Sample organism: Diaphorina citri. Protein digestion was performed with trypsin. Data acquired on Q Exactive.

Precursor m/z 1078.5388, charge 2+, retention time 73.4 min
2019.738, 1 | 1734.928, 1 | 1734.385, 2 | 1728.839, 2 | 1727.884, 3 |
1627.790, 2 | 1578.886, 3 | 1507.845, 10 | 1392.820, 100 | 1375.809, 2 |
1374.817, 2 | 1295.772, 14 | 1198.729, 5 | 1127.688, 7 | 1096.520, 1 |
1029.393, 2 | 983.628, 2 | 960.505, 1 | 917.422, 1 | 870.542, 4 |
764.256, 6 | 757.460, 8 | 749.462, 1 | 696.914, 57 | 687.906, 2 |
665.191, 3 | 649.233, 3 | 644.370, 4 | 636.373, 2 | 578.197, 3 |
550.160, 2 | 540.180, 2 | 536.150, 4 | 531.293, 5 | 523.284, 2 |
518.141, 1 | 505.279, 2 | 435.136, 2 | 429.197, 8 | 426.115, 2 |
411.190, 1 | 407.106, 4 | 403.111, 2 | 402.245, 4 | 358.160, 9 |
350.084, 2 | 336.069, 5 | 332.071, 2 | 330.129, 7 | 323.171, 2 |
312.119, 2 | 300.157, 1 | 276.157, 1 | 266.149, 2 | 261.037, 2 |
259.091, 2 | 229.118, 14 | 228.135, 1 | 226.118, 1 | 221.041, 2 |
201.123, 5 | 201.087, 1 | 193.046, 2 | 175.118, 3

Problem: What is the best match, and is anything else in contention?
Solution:
  VEEAC(mmts)ADPPAGSIILLENLR: 99%

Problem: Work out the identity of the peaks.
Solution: y1+ (175.118), y3+ (402.245), y4+ (531.293), y5+ (644.370), y6+ (757.460), y7+ (870.542), y8+ (983.628), y10+ (1127.688), y11+ (1198.729), y12+ (1295.772), y13+ (1392.820), y13++ (696.914), y14+ (1507.845), y15+ (1578.886), y16+ (1727.884), b2+ (229.118), b3+ (358.160), b4+ (429.197), b5+ (578.197), b6+ (649.233), b7+ (764.256), b10+ (1029.393), y13-H2O+ (1374.817), y13-NH3+ (1375.809), y13-H2O++ (687.906), b4-H2O+ (411.190), a2+ (201.123), internal AC(mmts)-CO (193.046), internal EA (201.087), internal AC(mmts) (221.041), internal PAG (226.118), internal NL (228.135), internal EE (259.091), internal PPA (266.149), internal EEA-H2O (312.119), internal PPAG (323.171), internal EEA (330.129), internal EAC(mmts)-H2O (332.071), internal C(mmts)AD (336.069), internal EAC(mmts) (350.084), internal AC(mmts)AD (407.106), internal PPAGSI (523.284)

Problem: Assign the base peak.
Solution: m/z 1392.820 is labelled y13+, which refers to the last 13 residues (PPAGSIILLENLR), charge 1+.

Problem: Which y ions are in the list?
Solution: y1, y3, y4, y5, y6, y7, y8, y10, y11, y12, y13, y14, y15 and y16.

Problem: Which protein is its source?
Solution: Phosphoglycerate kinase (LOC103510946, A0A1S3D5F9), residues 102 to 121.

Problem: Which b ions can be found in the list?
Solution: b2, b3, b4, b5, b6, b7 and b10.